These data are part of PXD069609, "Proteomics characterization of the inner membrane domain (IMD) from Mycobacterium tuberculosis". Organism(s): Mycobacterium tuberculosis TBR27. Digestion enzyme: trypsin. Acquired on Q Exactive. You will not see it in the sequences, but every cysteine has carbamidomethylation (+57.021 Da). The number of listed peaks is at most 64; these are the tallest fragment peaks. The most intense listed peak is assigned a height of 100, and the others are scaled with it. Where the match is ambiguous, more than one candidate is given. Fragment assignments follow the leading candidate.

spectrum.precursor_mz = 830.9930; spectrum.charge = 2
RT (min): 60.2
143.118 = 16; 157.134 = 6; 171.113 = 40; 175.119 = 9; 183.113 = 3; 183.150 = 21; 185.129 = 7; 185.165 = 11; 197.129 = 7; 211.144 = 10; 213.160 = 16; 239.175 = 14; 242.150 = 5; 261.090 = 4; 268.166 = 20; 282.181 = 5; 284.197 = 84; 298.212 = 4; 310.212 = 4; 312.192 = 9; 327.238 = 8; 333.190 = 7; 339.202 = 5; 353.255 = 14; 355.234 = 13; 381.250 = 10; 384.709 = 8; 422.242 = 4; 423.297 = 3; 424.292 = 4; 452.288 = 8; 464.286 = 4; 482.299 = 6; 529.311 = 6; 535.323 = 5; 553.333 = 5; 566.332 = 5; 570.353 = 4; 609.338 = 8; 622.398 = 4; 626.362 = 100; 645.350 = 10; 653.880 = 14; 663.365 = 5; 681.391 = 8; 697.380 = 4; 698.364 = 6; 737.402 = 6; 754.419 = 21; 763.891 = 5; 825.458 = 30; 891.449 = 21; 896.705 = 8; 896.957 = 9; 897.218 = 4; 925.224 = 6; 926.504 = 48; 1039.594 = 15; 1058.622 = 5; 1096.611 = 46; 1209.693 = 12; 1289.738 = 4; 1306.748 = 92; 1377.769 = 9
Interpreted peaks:
  143.12 a2
  157.13 int. LA-CO
  171.11 b2
  175.12 y1
  183.15 int. PL-CO
  185.13 int. LA
  185.17 int. VL-CO
  197.13 int. PV
  211.14 int. PL
  213.16 int. VL
  268.17 int. PLG
  282.18 int. LAP
  284.20 b3
  327.24 a4
  333.19 y3
  339.20 int. APLG
  355.23 b4
  381.25 int. VLAP
  422.24 int. QPPV
  424.29 a5
  452.29 b5
  482.30 int. PLGLT
  529.31 y5
  553.33 int. PLGLTA
  609.34 y6-NH3
  622.40 b7
  626.36 y6
  653.88 y13 2+
  737.40 y7-NH3
  754.42 y7
  825.46 y8
  926.50 y9
  1039.59 y10
  1096.61 y11
  1209.69 y12
  1306.75 y13
  1377.77 y14
Ranking: {"AVLAPLGLTAQPPVGTR": "99%"}
Modified residues: none
Elemental formula: C75H129N21O21
Precursor mass error: +2.6 ppm
Matched intensity: 80%
Cleavages seen: 13 of 16
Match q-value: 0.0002
Taxon: Mycobacterium tuberculosis
Stretches of unproven order: A1-V2, P13-V14, G15-T16